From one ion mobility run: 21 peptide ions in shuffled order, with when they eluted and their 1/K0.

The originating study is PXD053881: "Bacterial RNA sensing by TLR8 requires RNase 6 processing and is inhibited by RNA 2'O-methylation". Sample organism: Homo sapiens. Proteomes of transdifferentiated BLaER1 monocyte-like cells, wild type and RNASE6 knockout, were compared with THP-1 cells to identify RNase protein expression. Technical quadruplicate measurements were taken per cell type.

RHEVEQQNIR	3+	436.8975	2.9	0.749
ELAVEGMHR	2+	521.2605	16.8	0.866
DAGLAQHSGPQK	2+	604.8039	6.5	0.893
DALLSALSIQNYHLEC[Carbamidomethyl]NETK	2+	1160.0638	77.2	1.341
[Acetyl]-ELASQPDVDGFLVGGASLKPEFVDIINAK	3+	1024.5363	91.3	1.054
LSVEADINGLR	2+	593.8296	54.4	0.890
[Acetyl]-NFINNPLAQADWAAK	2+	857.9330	84.2	1.080
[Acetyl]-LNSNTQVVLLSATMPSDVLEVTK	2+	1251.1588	89.0	1.343
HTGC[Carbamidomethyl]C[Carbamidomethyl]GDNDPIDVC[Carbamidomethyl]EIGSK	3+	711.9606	37.1	0.853
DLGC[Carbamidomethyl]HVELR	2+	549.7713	23.6	0.878
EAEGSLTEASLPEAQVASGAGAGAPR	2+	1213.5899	57.8	1.240
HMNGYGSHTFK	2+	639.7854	7.4	0.948
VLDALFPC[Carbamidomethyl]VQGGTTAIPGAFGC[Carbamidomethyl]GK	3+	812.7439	85.6	1.057
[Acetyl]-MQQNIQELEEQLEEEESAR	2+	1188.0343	85.1	1.228
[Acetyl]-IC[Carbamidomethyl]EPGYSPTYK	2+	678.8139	45.6	0.960
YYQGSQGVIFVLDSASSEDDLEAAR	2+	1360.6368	83.5	1.347
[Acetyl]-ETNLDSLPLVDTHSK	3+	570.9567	64.3	0.863
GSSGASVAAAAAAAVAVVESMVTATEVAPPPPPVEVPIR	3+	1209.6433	95.4	1.208
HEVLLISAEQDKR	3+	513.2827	22.0	0.837
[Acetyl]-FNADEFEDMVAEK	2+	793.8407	80.6	1.019
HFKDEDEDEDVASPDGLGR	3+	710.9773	26.8	0.887